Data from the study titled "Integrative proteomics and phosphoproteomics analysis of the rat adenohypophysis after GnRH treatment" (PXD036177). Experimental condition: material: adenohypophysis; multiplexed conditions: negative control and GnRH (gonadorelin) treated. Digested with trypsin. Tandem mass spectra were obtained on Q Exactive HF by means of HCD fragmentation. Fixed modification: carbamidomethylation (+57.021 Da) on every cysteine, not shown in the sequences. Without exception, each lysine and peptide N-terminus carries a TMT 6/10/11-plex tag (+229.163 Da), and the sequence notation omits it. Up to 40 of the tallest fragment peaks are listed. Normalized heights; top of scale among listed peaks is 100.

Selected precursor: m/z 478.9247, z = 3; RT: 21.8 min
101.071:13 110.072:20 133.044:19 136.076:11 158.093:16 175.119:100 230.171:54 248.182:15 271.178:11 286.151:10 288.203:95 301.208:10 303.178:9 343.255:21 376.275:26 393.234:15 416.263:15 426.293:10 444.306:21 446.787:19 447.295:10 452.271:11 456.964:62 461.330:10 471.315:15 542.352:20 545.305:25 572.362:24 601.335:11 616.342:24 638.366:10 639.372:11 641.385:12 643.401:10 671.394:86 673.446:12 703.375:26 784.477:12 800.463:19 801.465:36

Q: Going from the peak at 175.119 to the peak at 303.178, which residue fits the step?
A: The difference is 128.059, which corresponds to glutamine (Q), residue mass 128.059.

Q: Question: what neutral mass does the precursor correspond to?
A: It comes to 1433.752 Da, via (m/z − 1.00728) × 3.

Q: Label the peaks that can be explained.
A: y1 +R (175.119); y2 +Q (303.178); y3 +I (416.263); y4 +E (545.305); y5 +A (616.342); y6 +S (703.375); b1 +I (343.255); b2 +T (444.306); b3 +Q (572.362); y1-NH3 (158.093); y2-NH3 (286.151); b2-H2O (426.293); Imm-Q (101.071); Imm-C(cam) (133.044); intact tag (230.171)

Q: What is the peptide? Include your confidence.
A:
- ITQCSAEIQR - 99%